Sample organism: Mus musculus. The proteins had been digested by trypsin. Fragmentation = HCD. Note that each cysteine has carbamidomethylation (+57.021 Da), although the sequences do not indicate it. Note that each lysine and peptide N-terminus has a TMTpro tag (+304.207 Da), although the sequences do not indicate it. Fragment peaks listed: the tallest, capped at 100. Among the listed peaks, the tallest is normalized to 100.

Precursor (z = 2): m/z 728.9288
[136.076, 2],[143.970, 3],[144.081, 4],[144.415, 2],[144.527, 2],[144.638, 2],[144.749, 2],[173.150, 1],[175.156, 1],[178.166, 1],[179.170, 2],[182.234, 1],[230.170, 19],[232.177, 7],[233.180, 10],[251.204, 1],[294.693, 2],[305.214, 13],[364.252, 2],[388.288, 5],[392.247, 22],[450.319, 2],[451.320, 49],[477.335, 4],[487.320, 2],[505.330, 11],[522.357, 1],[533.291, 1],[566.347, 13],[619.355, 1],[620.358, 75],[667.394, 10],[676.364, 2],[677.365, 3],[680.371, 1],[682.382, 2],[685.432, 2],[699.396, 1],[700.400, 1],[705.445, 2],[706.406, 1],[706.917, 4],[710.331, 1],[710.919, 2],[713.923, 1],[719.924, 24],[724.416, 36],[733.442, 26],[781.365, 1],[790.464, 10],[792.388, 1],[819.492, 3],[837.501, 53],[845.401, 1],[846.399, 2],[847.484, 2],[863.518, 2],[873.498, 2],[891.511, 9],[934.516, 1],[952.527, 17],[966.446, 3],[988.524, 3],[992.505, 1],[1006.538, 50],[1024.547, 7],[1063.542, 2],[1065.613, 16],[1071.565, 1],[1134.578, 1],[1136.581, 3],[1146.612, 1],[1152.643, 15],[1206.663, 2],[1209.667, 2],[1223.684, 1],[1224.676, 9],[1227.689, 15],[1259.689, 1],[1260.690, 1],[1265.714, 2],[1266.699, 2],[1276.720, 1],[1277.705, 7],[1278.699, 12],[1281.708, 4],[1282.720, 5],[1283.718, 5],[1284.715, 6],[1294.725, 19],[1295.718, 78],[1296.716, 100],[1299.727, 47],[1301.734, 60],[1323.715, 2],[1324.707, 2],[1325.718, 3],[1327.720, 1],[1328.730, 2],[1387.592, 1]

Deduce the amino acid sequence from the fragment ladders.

Given a precursor m/z of 728.9288 and a charge of 2+, the neutral mass equals 1455.843 Da.

y series | from C-terminus | start H2O + H+ (19.018):
y1 451.320: +432.302 = K(+304.21)
y2 566.347: +115.027 = D
y3 667.394: +101.047 = T
y4 724.416: +57.022 = G
y5 837.501: +113.085 = L/I
y6 952.527: +115.026 = D
y7 1065.613: +113.086 = L/I
From the final y ion to the full peptide (MH+): 391.24 = S with the terminal +304.21

b series, N-terminal residue first, counted from a proton (1.007):
b1 392.247: +391.240 = S with the terminal +304.21
b2 505.330: +113.083 = L/I
b3 620.358: +115.028 = D
b4 733.442: +113.084 = L/I
b5 790.464: +57.022 = G
b6 891.511: +101.047 = T
b7 1006.538: +115.027 = D
Delta mass, final b ion to full peptide (MH+ minus water): 432.30 = K(+304.21)

The spectrum matches SLDLGTDK, whose calculated mass is 1455.843 Da. These steps cannot tell L from I.

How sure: 99%
Ion assignments: cleaved tag at 305.214, a1 at 364.252, b1 at 392.247, y1 at 451.320, a2 at 477.335, b2-H2O at 487.320, b2 at 505.330, y2 at 566.347, b3 at 620.358, y3 at 667.394, a4 at 705.445, y4-H2O at 706.406, precursor-H2O^2 at 719.924, y4 at 724.416, b4 at 733.442, b5 at 790.464, y5-H2O at 819.492, y5 at 837.501, a6 at 863.518, b6-H2O at 873.498, b6 at 891.511, y6-H2O at 934.516, y6 at 952.527, b7-H2O at 988.524, b7 at 1006.538, y7 at 1065.613